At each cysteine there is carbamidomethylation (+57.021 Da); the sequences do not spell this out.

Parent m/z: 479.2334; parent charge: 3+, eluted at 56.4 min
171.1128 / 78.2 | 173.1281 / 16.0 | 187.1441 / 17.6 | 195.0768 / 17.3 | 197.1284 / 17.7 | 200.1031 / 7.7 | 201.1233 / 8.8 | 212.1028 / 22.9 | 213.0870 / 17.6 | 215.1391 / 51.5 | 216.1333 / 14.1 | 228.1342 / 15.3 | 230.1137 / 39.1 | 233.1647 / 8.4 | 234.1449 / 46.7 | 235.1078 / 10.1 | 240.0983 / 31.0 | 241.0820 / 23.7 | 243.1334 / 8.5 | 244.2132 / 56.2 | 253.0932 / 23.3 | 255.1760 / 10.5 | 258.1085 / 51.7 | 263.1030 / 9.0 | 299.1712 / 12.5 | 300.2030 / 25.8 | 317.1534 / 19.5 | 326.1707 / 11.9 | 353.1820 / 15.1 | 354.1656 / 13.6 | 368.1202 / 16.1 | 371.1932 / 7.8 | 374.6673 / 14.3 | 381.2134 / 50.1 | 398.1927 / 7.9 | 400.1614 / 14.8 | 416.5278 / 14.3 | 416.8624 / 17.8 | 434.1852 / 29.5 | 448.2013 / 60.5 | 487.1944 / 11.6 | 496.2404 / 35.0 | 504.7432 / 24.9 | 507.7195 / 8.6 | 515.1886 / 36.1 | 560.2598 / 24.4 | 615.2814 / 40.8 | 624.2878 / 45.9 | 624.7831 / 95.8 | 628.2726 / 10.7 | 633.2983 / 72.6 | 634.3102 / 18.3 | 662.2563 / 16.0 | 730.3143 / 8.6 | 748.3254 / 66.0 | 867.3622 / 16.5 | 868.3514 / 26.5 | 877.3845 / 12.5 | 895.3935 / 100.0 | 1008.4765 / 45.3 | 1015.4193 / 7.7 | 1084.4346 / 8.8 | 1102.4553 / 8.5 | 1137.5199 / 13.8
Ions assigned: {"234.1449": "y2+ +SK", "381.2134": "y3+ +F", "496.2404": "y4+ +D", "633.2983": "y5+ +H", "317.1534": "y5++", "748.3254": "y6+ +D", "374.6673": "y6++", "895.3935": "y7+ +F", "448.2013": "y7++", "1008.4765": "y8+ +I", "504.7432": "y8++", "1137.5199": "y9+ +E", "171.1128": "b2+ +AV", "299.1712": "b3+ +Q", "216.1333": "y2-H2O+", "730.3143": "y6-H2O+", "877.3845": "y7-H2O+", "560.2598": "y9-H2O++", "624.2878": "y10-H2O++", "624.7831": "y10-NH3++", "215.1391": "int(EI-CO)", "228.1342": "int(VQ)", "230.1137": "int(QE-CO)", "235.1078": "int(FS)", "240.0983": "int(QE-H2O)", "243.1334": "int(EI)", "253.0932": "int(DH)", "258.1085": "int(QE)", "263.1030": "int(FD)", "353.1820": "int(QEI-H2O)", "368.1202": "int(DHD)", "371.1932": "int(QEI)", "400.1614": "int(FDH)", "487.1944": "int(HDFS)", "515.1886": "int(FDHD)"}
Potential peptides: {"AVQEIFDHDFSK": 0.99}
PTMs: none
Monoisotopic mass: 1434.6779 Da
Share of listed intensity explained: 70%
Source protein: PPi-type phosphoenolpyruvate carboxykinase 2 (PEPCK2, C4M1E4)
Measured neutral mass: 1434.678 Da

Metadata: The analysed material came from Entamoeba histolytica HM-1:IMSS. Peptides were generated by digestion with trypsin. The data come from Orbitrap Fusion Lumos.